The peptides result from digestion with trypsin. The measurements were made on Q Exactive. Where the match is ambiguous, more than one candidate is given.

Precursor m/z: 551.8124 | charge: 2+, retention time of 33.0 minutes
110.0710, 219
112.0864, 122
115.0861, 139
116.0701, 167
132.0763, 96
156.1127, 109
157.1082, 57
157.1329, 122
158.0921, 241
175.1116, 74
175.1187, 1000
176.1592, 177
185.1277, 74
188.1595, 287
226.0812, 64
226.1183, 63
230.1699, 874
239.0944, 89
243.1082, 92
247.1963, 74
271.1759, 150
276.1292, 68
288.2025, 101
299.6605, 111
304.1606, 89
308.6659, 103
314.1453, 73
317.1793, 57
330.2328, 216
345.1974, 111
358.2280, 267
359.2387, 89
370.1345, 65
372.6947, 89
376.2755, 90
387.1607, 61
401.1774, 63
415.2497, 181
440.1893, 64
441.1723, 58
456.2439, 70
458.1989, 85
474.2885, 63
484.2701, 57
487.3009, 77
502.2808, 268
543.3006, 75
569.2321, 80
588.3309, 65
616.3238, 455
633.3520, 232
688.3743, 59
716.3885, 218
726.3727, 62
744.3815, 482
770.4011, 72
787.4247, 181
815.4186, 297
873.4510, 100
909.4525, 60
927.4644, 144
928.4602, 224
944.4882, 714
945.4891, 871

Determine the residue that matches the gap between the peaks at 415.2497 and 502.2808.
Between the peaks lies a gap of 87.0311, matching serine (S), for which the residue mass is 87.0320.

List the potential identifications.
[+229.1629]-QGSNQAIR
Confidence: 99%
Lower-ranked matches: none found

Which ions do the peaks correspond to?
- 175.1187: y1
- 230.1699: whole tag
- 744.3815: b5
- 616.3238: b4
- 815.4186: b6
- 502.2808: b3
- 358.2280: b1
- 158.0921: y1-NH3
- 716.3885: a5
- 330.2328: a1
- 415.2497: b2
- 787.4247: a6
- 271.1759: y2-NH3
- 112.0864: immonium R-NH3
- 288.2025: y2
- 359.2387: y3
- 487.3009: y4
- 543.3006: precursor-NH3(2+)
- 314.1453: internal NQA
- 588.3309: a4
- 474.2885: a3
- 401.1774: internal SNQA
- 726.3727: b5-H2O
- 387.1607: internal GSNQ
- 688.3743: y6
- 484.2701: b3-H2O
- 157.1082: y1-H2O

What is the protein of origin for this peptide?
Tricarboxylate transport protein, mitochondrial (SLC25A1, P53007), residues 191 to 198.

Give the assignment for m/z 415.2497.
That's b2 at m/z 415.2497, in other words the first 2 residues (QG), charge 1+.